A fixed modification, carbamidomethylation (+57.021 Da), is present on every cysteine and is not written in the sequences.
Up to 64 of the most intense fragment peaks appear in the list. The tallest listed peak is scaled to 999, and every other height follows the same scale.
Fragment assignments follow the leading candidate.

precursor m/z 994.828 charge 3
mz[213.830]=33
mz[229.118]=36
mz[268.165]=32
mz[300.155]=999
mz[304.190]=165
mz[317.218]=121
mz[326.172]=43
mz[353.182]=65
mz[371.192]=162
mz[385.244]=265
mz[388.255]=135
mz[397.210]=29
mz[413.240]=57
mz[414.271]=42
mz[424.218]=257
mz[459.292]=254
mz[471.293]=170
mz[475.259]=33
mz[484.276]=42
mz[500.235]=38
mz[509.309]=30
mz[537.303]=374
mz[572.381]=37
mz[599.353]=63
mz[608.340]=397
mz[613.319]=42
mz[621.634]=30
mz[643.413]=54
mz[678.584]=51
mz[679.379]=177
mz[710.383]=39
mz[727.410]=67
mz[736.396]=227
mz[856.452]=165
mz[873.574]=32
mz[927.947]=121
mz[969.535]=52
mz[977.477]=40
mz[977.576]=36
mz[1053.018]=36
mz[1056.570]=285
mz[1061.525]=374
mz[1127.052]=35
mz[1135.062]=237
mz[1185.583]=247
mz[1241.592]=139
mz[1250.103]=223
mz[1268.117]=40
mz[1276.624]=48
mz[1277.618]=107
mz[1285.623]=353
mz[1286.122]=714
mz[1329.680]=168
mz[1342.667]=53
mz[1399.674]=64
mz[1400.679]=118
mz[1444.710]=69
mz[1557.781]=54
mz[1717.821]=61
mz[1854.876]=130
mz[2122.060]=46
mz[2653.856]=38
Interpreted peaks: 317.218 is y_3 +IGK | 414.271 is y_4 +P | 471.293 is y_5 +G | 599.353 is y_6 +Q | 727.410 is y_7 +Q | 856.452 is y_8 +E | 969.535 is y_9 +L | 1056.570 is y_10 +S | 1329.680 is y_12 +CL | 1444.710 is y_13 +D | 1557.781 is y_14 +L | 1717.821 is y_15 +C | 1854.876 is y_16 +H | 927.947 is y_16++ | 977.477 is y_17++ +V | 2122.060 is y_19 +PA | 1061.525 is y_19++ | 1135.062 is y_20++ +F | 1185.583 is y_21++ +T | 1250.103 is y_22++ +E | 1285.623 is y_23++ +A | 1399.674 is y_25++ +DI | 300.155 is b_3 +LAD | 413.240 is b_4 +I | 484.276 is b_5 +A | 613.319 is b_6 +E | 710.383 is y_7-NH3 | 1053.018 is y_19-NH3++ | 1241.592 is y_22-NH3++ | 1276.624 is y_23-H2O++ | 385.244 is a_4 | 229.118 is internal DI | 268.165 is internal PAV | 353.182 is internal LEQ-H2O | 371.192 is internal LEQ | 1286.122 is y_23++ isotope
First choice: LADIAETFPAVHCLDCLSLEQQGPIGK 0.99
PTMs: only the fixed ones | Molecular formula: C130H208N34O42S2 | Theoretical neutral mass: 2981.4627 Da | Intensity explained: 67% | Cleavages seen: 21 of 26 | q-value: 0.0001 | Species: Synechocystis sp. | Neutral mass: 2981.462 Da

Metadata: Material from Synechocystis sp. PCC 6803 substr. GT-I was analysed. Sample details: strain: PCC 6803 substrain GT-I; material: cells; medium: BG-11; setting: turbidostat photobioreactor, artificial day-night light regime, 7% CO2. Digestion was done with trypsin. Tandem mass spectra were obtained on Q Exactive HF by means of HCD fragmentation.